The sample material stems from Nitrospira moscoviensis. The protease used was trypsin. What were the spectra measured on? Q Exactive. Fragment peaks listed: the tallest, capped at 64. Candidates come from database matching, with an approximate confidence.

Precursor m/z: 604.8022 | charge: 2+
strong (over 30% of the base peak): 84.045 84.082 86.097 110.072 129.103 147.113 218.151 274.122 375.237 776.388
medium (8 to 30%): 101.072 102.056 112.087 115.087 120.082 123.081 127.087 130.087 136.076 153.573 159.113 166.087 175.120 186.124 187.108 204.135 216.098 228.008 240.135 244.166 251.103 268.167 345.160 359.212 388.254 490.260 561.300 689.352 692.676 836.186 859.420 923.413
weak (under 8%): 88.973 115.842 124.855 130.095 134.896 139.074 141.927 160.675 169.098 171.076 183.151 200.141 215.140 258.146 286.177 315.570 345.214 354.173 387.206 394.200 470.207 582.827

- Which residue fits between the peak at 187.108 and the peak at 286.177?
  Observed 99.069, residue mass 99.068, matched to valine (V).

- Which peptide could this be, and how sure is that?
  VSVM(ox)SQAN(deam)SLR (prob. 0.99)

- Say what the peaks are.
  imm. L/I 86.097 | y3 375.237 | y7 776.388 | imm. Q-NH3 84.045 | y4 490.260 | y5 561.300 | b2 187.108 | a2 159.113 | b3-H2O 268.167 | imm. Q 101.072 | y1 175.120 | y8 923.413 | imm. R-NH3 112.087 | y6 689.352 | b3 286.177 | b2-H2O 169.098

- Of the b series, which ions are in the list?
  b2 and b3.

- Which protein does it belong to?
  Cell shape-determining protein MreB (mreB, A0A0K2G8L5), residues 339 to 349.